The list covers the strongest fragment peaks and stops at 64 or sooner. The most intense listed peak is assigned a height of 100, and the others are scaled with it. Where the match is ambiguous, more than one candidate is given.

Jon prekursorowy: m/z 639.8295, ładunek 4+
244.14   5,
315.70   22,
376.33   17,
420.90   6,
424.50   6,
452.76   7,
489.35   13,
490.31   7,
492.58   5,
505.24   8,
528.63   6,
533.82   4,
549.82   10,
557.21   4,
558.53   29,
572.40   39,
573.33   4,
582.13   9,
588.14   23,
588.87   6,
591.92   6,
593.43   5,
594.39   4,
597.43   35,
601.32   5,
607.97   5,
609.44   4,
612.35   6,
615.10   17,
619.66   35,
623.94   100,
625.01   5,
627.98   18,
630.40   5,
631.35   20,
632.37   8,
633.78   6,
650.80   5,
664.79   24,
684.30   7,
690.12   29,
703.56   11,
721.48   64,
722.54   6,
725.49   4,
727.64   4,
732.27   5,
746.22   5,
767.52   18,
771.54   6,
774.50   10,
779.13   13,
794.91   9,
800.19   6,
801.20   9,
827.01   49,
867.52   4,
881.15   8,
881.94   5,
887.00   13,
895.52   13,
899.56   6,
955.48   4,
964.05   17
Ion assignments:
ion	m/z
b3^2+	315.70
y1	376.33
y2	489.35
y7^2+	558.53
b13^3+	597.43
b3-H2O	612.35
y8^2+	615.10
b3	630.40
b9^2+ or y9^2+	664.79
b15^3+	690.12
b10^2+	721.48
y4	767.52
y11^2+	774.50
b12^2+	827.01
b13^2+	895.52
y13^2+	899.56
y14^2+	964.05
Suggested sequence: (+229.16)-REDESYGYVLPNHMM(+15.99)LK(+229.16)
ID confidence: moderate, 65%
Also possible: (+229.16)-REDESYGYVLPNHM(+15.99)MLK(+229.16) (very weak, 35%)
The doubt is over which residue is modified.
Species: Homo sapiens

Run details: Species of origin: Homo sapiens. The sample: fraction: 5. The proteins had been digested by trypsin. The instrument was Orbitrap Fusion Lumos, and the fragmentation method was CID. Fragment m/z values are accurate only to about 0.5.